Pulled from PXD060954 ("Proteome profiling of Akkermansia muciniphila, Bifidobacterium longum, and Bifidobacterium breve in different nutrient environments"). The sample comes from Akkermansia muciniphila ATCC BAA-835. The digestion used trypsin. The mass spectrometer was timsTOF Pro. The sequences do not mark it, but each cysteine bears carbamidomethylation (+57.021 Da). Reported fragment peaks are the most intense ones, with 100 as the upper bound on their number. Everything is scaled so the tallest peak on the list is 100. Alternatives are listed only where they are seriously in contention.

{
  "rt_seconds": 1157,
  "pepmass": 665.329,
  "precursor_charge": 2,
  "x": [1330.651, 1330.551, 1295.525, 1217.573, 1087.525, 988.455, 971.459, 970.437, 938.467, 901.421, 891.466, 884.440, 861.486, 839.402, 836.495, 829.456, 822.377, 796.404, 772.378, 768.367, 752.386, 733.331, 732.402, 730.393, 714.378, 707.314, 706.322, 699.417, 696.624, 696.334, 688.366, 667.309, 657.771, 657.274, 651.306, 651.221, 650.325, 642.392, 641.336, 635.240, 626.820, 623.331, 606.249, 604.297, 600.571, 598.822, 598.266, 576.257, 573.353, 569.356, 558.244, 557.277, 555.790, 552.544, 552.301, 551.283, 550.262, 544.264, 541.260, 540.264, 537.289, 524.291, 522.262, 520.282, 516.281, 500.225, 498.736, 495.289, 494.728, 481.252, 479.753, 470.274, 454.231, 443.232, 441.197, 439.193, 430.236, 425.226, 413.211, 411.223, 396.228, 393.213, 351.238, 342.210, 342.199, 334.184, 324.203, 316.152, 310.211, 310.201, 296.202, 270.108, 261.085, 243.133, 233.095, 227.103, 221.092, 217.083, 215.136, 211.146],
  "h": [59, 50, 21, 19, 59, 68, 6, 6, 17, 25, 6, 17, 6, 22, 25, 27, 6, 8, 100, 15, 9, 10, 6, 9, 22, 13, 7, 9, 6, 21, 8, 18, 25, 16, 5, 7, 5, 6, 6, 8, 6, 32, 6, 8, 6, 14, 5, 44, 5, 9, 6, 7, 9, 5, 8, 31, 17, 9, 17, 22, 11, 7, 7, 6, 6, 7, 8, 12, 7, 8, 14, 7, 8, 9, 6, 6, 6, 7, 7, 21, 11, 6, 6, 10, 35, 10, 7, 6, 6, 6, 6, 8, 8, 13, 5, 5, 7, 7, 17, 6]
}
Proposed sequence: EIVSEPVHFAAM - 99%
Mods: none | Monoisotopic mass: 1328.6435 Da | Bonds covered: 7 of 11 | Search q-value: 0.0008 | From protein: Phosphate acetyltransferase (Amuc_1428, B2UKX7) | Protein positions: 111-122 | Taxon: Akkermansia muciniphila | Precursor neutral mass: 1328.643 Da | Peptide ends: one end was not made by the enzyme
Fragment assignments: 215.14 a2; 221.09 y2; 243.13 b2; 316.15 VSE internal; 334.18 PVH internal; 342.20 b3; 411.22 b4-H2O; 439.19 y4; 481.25 PVHF internal; 494.73 y9^2; 540.26 b5-H2O; 544.26 y10^2; 576.26 y5; 623.33 PVHFAA internal; 772.38 y7; 891.47 b8; 901.42 y8; 970.44 y9-H2O; 988.46 y9; 1087.53 y10